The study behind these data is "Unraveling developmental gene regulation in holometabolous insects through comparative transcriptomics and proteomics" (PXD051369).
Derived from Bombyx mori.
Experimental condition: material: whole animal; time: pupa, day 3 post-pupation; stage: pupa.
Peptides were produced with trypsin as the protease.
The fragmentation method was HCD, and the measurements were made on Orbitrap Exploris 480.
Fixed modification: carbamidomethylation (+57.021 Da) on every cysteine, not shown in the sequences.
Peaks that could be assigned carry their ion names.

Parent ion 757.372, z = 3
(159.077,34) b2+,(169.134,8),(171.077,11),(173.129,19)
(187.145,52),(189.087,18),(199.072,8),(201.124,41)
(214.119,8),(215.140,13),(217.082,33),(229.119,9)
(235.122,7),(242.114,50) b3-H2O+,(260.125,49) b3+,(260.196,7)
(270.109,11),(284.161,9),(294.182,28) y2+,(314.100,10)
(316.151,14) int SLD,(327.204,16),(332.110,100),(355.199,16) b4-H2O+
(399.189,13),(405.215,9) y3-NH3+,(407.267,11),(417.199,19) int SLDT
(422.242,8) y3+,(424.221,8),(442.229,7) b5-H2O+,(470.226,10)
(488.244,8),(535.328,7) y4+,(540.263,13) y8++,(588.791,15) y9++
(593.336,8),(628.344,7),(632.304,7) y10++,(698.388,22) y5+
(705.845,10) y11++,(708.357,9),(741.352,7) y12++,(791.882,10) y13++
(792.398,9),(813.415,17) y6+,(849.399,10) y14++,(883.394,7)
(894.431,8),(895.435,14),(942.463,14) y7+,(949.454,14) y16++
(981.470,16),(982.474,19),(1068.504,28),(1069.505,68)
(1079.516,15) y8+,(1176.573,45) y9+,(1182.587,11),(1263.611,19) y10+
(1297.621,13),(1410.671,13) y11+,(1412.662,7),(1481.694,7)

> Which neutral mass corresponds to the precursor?
Subtract 1.00728 from the m/z and multiply the result by 3: 2269.094 Da.

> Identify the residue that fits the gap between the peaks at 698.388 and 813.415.
The separation is 115.027, consistent with asparagine (N) with deamidation at residue mass 115.027.

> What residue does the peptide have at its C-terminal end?
Lysine, symbol K.

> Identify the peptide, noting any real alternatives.
SATISLDTAFSPHEN(+0.98)YLQFK
Match confidence: 0.99

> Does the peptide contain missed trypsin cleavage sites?
Zero.

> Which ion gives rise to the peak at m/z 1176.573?
m/z 1176.573 is due to y9+, that is, the last 9 residues (PHENYLQFK), charge 1+.